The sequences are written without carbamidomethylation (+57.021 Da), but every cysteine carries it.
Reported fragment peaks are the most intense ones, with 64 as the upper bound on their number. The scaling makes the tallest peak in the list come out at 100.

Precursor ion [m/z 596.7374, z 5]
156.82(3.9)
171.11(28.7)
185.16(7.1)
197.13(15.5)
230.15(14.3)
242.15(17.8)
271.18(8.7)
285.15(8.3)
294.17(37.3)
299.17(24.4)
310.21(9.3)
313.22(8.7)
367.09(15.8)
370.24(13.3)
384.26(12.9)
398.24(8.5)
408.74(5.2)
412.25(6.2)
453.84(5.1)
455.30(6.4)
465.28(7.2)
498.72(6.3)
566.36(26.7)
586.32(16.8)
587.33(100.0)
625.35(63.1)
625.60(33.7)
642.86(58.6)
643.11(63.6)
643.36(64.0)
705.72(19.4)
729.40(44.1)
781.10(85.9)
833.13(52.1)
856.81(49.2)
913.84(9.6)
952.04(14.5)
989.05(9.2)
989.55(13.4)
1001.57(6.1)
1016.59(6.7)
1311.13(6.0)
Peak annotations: 587.33 -> y5, 294.17 -> y5++, 408.74 -> y7++ +TK, 465.28 -> y8++ +I, 1016.59 -> y9 +S, 989.05 -> y17++, 781.10 -> y21+++, 833.13 -> y23+++ +GV, 856.81 -> y24+++ +A, 242.15 -> b3 +AGL, 299.17 -> b4 +G, 412.25 -> b5 +L, 271.18 -> a4, 384.26 -> a5, 285.15 -> int AGVG, 398.24 -> int TKPA, 989.55 -> y17++ 13C
Top hit: AGLGLAGVGVAHFAKPQLFESITKPAFPR, fairly high
Modified residues: none | Chemical formula: C140H219N37O35 | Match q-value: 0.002 | Neutral mass: 2978.651 Da | Specificity: one end was not made by the enzyme | Stretches of unproven order: A1-L3, G7-V8, G9-H12, F13-E20, T23-K24, P25-R29

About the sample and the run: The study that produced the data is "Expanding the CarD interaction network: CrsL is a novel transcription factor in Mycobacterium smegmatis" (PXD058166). Source organism: Mycolicibacterium smegmatis. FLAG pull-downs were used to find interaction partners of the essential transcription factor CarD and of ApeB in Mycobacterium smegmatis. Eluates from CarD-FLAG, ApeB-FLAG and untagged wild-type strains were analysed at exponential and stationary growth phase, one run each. The sample: material: cells; genotype: ApeB-FLAG; treatment: anhydrotetracycline induction; dose: 10 ng/mL anhydrotetracycline; time: stationary phase (24 h); medium: Middlebrook 7H9 with 0.2% glycerol and 0.05% Tween 80; extract: anti-FLAG immunoprecipitation eluate. Digestion was done with trypsin. Spectra from Orbitrap Fusion Lumos, fragmentation method HCD.